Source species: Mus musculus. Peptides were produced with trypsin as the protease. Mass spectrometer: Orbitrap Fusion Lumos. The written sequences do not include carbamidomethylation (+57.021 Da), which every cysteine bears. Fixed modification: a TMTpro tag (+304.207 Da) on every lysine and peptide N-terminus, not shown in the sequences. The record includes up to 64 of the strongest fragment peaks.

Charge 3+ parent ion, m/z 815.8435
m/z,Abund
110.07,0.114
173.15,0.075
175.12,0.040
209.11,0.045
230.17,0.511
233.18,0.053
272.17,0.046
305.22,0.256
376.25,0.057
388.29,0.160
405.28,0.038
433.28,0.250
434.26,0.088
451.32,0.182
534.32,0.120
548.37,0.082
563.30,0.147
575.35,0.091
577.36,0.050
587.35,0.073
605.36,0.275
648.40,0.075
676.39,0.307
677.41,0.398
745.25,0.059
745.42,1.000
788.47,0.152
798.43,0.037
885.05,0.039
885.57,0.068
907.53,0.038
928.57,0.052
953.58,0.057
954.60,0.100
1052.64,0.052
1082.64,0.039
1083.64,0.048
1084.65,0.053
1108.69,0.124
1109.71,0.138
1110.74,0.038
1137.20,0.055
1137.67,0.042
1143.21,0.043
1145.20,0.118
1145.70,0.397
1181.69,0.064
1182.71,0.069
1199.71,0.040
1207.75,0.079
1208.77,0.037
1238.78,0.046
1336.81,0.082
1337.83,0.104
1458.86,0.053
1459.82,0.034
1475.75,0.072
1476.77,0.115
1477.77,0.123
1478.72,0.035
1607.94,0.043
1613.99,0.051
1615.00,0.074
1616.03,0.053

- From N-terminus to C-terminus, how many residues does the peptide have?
  10 residues.

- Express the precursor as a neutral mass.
  With 1.00728 as the proton mass, (m/z − 1.00728) × 3 = 2444.509 Da.

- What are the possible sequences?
  EEIKVEKPEK
Probability correct: 99%

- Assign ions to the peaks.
  - 451.32: y1
- 677.41: y3
- 1109.71: y4
- 1337.83: y6
- 885.57: y7²⁺
- 434.26: b1
- 563.30: b2
- 676.39: b3
- 1108.69: b4
- 1207.75: b5
- 1336.81: b6
- 885.05: b7²⁺
- 305.22: cleaved tag

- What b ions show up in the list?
  b1, b2, b3, b4, b5, b6 and b7.

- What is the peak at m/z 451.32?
  The peak at m/z 451.32 belongs to y1, i.e. the last residue (K), charge 1+.

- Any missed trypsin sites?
  The peptide has 1, after K4.

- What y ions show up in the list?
  y1, y3, y4, y6 and y7.